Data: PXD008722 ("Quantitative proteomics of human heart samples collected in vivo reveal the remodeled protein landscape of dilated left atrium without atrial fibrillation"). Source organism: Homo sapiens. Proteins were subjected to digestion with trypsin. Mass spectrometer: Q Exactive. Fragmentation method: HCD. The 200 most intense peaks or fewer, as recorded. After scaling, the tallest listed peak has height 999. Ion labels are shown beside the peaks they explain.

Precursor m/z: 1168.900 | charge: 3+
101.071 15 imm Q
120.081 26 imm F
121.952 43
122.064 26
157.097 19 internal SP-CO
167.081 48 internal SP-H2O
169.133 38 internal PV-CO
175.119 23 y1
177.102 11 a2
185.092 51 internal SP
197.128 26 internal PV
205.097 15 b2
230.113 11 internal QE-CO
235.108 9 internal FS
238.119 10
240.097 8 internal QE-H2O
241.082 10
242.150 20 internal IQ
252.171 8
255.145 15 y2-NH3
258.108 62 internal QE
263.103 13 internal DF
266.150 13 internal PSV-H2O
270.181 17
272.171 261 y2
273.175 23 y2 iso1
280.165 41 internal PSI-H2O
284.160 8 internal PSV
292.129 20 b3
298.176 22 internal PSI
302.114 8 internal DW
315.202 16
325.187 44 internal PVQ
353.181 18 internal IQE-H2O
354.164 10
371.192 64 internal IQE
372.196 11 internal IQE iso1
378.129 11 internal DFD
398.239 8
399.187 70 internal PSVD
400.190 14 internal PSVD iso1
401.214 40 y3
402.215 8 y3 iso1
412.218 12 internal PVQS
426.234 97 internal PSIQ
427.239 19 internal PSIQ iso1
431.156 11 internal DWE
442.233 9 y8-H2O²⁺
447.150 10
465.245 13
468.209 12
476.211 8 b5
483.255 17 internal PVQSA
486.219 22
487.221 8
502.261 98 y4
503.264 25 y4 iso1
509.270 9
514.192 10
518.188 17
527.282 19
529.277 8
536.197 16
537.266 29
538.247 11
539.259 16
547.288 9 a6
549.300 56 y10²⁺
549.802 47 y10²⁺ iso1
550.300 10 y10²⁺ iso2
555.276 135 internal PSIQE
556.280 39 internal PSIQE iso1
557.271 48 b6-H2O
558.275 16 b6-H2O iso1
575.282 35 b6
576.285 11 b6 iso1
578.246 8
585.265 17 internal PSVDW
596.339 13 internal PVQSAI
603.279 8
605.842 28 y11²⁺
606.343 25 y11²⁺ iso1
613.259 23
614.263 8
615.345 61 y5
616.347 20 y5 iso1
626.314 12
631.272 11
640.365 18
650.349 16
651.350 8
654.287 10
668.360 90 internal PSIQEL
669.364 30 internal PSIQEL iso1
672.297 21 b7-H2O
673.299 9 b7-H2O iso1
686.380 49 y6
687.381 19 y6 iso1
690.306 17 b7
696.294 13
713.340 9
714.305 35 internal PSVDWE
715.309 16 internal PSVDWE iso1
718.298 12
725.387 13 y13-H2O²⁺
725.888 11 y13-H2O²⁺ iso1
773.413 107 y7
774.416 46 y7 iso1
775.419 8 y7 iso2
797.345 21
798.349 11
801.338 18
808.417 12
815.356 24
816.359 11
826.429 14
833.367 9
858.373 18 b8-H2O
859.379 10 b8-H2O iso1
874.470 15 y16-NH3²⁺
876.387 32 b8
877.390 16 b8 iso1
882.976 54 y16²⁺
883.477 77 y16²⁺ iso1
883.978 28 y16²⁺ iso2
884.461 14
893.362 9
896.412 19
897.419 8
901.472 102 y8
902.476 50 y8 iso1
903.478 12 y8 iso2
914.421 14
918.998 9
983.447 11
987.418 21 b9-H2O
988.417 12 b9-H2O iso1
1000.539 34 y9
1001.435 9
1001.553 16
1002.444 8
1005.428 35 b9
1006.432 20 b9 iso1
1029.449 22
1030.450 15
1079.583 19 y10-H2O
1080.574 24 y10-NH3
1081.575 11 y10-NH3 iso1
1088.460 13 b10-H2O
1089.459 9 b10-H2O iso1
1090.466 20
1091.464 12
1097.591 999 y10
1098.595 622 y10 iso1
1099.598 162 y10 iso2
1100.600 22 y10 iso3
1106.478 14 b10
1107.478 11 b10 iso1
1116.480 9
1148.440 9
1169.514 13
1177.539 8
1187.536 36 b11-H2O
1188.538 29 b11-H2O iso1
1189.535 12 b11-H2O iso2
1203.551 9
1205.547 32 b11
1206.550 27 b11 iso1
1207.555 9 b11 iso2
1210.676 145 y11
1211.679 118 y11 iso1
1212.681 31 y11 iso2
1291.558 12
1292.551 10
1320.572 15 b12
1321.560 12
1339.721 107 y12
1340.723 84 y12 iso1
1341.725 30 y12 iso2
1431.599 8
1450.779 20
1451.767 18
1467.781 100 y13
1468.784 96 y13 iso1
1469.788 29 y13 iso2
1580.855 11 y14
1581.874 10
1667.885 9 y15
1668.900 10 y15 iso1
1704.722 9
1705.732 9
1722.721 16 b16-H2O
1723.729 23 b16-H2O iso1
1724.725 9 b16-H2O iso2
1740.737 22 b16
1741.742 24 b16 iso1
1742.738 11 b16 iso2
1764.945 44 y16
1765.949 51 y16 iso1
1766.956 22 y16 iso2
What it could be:
#1 GFSPSVDWETVDFDSAPSIQELPVQSAITEPR (very strong, 99%)
Calculated monoisotopic mass: 3503.6733 Da; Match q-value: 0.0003; Residues whose order the peaks leave open: G1-F2, P4-S5, F13-A16